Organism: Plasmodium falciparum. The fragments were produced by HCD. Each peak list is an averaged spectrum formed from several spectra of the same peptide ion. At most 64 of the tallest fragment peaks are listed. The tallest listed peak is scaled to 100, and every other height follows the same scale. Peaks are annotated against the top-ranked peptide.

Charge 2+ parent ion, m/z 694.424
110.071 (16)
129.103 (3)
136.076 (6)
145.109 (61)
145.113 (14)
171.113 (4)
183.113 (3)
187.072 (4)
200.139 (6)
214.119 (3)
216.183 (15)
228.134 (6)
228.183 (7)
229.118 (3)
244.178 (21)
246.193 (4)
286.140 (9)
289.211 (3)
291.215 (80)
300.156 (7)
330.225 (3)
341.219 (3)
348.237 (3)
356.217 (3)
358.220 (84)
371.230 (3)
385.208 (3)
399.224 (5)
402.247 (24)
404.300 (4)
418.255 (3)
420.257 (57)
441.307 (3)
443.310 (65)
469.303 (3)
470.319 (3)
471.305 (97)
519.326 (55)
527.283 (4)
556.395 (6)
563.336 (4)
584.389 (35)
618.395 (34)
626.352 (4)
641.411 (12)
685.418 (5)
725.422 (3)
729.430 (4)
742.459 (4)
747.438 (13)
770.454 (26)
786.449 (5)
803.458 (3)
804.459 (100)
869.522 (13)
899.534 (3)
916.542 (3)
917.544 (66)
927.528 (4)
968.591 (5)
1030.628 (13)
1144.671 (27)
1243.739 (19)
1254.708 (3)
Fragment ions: y1 at 291.215, y2 at 420.257, y3 at 519.326, y4 at 618.395, y5 at 747.438, y6 at 804.459, y7 at 917.544, y8 at 1030.628, y9 at 1144.671, b1 at 244.178, b2 at 358.220, b3 at 471.305, b4 at 584.389, b5 at 641.411, b6 at 770.454, b7 at 869.522, b8 at 968.591, y2-H2O at 402.247, y5-H2O at 729.430, y6-H2O at 786.449, y7-H2O at 899.534, a1 at 216.183, a2 at 330.225, a3 at 443.310, a4 at 556.395, a6 at 742.459, prec-H2O++ at 685.418, internal LG at 171.113, internal GE at 187.072, internal NI-CO at 200.139, internal NI at 228.134, internal EV at 229.118, internal GEV at 286.140, internal LGE at 300.156, internal NIL at 341.219, internal GEVV at 385.208, internal LGEV at 399.224, tag ion at 145.109
Best hit: (+144.10)-VNILGEVVEK(+144.10) (99%)
Modifications: an iTRAQ 4-plex tag on the N-terminus and an iTRAQ 4-plex tag on K10
Monoisotopic mass: 1386.8326 Da
Backbone bonds with an ion: 9 of 9
Stretches of unproven order: none